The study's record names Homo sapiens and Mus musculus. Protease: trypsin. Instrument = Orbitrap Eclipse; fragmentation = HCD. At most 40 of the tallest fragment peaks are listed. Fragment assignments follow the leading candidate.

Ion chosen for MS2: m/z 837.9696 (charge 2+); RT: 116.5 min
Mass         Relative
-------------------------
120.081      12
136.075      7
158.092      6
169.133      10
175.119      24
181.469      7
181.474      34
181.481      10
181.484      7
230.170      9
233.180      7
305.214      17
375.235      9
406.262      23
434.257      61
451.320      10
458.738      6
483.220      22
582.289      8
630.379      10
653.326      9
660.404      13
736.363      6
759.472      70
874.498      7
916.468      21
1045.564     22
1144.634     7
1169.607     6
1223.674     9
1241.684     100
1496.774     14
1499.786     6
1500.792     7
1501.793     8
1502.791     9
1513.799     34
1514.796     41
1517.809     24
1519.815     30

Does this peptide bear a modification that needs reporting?
Yes, it bears a TMTpro tag on the N-terminus.

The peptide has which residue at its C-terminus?
R = arginine.

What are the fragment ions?
- 158.092: y1-NH3
- 175.119: y1
- 305.214: tag ion
- 375.235: y3
- 406.262: a1
- 434.257: b1
- 483.220: PVGND internal
- 582.289: PVGNDV internal
- 630.379: b3
- 660.404: y6
- 759.472: y7
- 874.498: y8
- 916.468: b6
- 1045.564: y10
- 1144.634: y11
- 1169.607: b9-H2O
- 1223.674: y12-H2O
- 1241.684: y12

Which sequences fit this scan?
(tmtpro)-EPVGNDVATILSR
Estimated confidence: 0.99

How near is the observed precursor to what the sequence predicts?
The calculated m/z comes out at 837.9709, for an error of -1.6 ppm.

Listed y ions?
y1, y3, y6, y7, y8, y10, y11 and y12.